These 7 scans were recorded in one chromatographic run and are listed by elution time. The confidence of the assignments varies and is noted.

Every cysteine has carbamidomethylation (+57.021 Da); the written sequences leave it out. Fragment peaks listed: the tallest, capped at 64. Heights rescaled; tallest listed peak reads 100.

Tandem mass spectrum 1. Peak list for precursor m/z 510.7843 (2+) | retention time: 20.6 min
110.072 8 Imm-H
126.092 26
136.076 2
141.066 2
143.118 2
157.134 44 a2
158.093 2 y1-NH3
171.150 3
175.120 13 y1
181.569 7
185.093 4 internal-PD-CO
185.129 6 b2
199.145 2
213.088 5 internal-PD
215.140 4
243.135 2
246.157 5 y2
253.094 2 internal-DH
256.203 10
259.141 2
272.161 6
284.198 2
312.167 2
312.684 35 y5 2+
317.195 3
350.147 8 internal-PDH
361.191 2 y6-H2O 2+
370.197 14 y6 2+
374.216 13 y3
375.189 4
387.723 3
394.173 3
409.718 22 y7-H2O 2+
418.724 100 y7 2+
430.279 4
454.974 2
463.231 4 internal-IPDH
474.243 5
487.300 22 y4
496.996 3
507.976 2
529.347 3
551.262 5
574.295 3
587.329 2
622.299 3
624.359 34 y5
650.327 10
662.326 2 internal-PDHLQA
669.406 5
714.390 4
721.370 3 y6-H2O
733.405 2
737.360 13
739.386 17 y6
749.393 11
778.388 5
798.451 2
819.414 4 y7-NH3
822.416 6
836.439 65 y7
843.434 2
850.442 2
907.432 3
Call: AIPDHLQAR, very high, 98%

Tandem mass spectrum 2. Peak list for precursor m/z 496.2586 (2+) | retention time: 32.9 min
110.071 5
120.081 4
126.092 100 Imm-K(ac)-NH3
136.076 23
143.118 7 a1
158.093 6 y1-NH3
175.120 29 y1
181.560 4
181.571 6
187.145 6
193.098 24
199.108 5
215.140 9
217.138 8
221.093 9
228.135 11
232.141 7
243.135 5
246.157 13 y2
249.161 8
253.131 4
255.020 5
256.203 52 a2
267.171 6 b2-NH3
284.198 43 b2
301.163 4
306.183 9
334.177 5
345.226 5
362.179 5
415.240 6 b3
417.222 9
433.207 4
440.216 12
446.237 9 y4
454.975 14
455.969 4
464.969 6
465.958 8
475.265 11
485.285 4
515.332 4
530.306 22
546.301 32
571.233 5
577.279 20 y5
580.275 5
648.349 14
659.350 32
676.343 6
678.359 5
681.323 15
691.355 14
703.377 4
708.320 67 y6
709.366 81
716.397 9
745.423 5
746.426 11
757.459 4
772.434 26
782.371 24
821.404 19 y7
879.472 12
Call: K(+42.01)LMMAEAR, very high, 99%

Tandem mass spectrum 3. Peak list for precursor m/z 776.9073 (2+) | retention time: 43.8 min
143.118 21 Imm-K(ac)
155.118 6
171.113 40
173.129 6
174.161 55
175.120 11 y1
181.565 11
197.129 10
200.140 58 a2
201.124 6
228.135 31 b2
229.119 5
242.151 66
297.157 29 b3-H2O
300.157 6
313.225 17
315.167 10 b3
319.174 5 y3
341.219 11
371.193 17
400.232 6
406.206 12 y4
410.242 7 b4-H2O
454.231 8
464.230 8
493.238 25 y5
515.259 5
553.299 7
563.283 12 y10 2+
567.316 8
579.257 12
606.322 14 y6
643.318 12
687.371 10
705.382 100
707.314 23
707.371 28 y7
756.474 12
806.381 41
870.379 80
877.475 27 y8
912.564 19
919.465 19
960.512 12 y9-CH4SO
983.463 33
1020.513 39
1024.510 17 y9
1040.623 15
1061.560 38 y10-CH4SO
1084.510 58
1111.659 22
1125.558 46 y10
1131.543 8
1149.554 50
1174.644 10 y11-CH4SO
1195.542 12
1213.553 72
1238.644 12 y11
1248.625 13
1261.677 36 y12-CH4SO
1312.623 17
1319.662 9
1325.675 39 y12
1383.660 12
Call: NISITM(+15.99)K(+42.01)TLSSSGR, very high, 99%

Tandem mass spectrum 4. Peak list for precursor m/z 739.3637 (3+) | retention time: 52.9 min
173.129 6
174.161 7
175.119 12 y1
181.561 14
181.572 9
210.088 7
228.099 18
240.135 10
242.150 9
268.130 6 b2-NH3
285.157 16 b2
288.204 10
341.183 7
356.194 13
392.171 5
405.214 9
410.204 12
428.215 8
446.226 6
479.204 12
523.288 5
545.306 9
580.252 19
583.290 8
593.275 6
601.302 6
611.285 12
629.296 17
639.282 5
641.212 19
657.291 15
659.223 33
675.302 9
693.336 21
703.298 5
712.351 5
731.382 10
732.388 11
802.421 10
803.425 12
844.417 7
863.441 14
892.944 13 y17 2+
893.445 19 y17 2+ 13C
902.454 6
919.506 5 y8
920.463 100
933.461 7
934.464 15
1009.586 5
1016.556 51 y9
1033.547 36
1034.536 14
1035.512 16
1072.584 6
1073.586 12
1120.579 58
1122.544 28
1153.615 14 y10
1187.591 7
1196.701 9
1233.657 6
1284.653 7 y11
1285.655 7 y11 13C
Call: K(+42.01)NM(+15.99)GGDSAIMHPSQMVISVR, high, 90%

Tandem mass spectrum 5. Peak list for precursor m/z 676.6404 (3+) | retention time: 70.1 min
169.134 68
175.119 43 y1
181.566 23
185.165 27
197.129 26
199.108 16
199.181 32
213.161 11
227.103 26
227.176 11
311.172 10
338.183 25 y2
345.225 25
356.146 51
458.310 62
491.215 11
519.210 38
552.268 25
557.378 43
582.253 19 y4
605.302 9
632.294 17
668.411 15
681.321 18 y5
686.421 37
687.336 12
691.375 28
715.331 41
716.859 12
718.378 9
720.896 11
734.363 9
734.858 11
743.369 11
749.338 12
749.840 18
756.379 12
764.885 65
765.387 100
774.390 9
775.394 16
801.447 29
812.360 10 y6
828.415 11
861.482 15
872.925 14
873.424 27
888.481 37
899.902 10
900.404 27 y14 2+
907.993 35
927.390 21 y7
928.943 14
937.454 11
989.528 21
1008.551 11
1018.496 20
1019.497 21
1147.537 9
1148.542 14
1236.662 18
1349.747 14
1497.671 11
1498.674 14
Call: LDSELK(+42.01)NMQDMVEDYR, moderate, 80%; alternatively (+42.01)-LDSELKNMQDMVEDYR, very low, 5%

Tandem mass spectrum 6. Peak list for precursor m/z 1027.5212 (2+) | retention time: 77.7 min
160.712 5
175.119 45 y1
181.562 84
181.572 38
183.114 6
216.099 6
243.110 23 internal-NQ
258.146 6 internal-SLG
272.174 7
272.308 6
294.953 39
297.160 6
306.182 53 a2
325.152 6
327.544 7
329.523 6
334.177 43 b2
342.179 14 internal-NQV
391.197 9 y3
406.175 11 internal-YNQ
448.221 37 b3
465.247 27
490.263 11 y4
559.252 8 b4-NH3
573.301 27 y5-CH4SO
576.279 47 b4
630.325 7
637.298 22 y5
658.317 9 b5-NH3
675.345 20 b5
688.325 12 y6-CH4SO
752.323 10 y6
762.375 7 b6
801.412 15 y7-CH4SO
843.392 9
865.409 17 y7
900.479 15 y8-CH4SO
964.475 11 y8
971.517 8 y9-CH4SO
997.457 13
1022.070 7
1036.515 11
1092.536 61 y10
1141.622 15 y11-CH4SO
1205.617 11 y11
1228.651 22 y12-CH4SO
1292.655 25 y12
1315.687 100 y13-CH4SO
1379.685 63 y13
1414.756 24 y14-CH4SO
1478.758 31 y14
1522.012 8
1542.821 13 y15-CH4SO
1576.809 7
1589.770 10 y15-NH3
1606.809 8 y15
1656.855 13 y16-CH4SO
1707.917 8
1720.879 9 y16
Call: K(+42.01)YNQVSSLGAVLDM(+15.99)VTDR, very high, 99%

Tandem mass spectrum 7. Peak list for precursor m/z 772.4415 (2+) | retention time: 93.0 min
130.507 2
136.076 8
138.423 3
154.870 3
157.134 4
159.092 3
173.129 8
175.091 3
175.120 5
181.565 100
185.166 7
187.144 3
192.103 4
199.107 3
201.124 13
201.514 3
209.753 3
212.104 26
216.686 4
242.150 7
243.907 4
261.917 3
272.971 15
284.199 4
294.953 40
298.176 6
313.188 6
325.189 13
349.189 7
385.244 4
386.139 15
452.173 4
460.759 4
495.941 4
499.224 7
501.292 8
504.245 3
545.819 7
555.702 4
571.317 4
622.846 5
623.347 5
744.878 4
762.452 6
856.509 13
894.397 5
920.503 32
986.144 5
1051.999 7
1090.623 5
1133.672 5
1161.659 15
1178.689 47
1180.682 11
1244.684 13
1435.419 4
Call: no confident match

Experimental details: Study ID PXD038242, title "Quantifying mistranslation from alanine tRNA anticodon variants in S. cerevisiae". The sample under study is from Saccharomyces cerevisiae. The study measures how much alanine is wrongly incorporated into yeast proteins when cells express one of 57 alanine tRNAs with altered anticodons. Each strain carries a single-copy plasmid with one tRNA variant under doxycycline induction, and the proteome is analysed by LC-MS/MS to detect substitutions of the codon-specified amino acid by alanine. The sample: material: cells; medium: medium lacking leucine and uracil. Digest: trypsin. How were the spectra acquired? On Orbitrap Eclipse, using HCD.